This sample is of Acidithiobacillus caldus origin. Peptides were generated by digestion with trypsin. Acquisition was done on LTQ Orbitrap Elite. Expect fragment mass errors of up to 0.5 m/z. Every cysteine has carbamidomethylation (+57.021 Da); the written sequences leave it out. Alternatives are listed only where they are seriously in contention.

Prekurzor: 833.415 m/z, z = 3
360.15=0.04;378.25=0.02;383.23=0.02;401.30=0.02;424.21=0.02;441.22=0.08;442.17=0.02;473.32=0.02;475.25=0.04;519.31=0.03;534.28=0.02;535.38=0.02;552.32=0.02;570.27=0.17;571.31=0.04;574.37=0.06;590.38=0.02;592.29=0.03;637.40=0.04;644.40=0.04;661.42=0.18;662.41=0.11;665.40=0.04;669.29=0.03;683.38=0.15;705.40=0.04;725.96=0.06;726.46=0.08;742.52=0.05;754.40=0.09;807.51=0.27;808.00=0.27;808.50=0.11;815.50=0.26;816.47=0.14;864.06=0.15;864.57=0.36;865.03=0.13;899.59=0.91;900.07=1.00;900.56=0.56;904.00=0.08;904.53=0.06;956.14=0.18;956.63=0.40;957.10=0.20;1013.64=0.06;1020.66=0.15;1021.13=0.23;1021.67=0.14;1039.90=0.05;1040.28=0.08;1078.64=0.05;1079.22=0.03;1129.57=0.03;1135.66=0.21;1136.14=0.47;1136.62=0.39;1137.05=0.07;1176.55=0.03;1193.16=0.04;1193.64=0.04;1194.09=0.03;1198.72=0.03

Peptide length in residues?
Number of residues: 22.

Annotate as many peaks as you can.
473.32 -> y8²⁺; 661.42 -> y12²⁺; 725.96 -> y13²⁺; 807.51 -> y14²⁺; 864.06 -> y15²⁺; 899.59 -> y16²⁺; 956.14 -> y17²⁺; 1020.66 -> y18²⁺; 1135.66 -> y20²⁺; 570.27 -> b5-H2O; 683.38 -> b6-H2O; 754.40 -> b7-H2O; 441.22 -> b4-H2O or y12³⁺; 571.31 -> b5-H2O M+1

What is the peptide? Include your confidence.
  EVDDEIALYEAAYAARLPMMVK [0.99]

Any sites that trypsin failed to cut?
1, namely after R16.

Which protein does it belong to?
AAA family ATPase (BAE27_01560, A0A1E7YQZ5), residues 18 to 39 (shared; other genes: 1).

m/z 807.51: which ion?
The m/z 807.51 peak is y14²⁺, meaning the last 14 residues (YEAAYAARLPMMVK), charge 2+.